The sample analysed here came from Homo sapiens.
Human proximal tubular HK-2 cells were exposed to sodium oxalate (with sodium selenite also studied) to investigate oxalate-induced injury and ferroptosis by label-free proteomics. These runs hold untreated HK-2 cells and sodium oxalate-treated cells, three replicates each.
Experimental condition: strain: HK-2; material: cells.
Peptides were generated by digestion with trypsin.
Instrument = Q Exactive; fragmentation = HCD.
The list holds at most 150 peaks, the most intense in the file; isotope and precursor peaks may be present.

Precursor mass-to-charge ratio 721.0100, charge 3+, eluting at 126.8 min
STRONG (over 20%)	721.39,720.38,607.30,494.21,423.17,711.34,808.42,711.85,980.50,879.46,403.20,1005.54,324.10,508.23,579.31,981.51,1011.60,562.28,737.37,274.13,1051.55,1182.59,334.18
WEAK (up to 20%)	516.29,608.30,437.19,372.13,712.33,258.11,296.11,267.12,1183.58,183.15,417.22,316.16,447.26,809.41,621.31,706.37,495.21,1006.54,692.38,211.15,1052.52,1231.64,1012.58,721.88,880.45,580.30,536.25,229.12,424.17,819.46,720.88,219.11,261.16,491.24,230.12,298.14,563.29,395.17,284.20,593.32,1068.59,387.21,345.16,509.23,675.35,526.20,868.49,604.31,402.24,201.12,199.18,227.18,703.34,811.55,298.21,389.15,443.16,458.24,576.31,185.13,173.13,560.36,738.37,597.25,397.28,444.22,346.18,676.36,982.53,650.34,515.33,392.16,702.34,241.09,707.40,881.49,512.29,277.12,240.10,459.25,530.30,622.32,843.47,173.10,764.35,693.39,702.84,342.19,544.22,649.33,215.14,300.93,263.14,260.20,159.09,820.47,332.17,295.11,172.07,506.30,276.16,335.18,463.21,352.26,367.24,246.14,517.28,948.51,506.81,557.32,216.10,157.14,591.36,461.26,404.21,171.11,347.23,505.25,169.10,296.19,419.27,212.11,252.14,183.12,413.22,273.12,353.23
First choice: YMEFDLNNEGEIDLMSLK
Reliability: low
Precursor neutral mass: 2160.008 Da
Peaks accounted for: 1005.54 y9, 267.12 a2, 706.37 y6, 1006.54 y9 13C, 819.46 y7, 260.20 y2, 820.47 y7 13C, 295.11 b2, 948.51 y8, 591.36 y5, 347.23 y3, 296.19 y5^2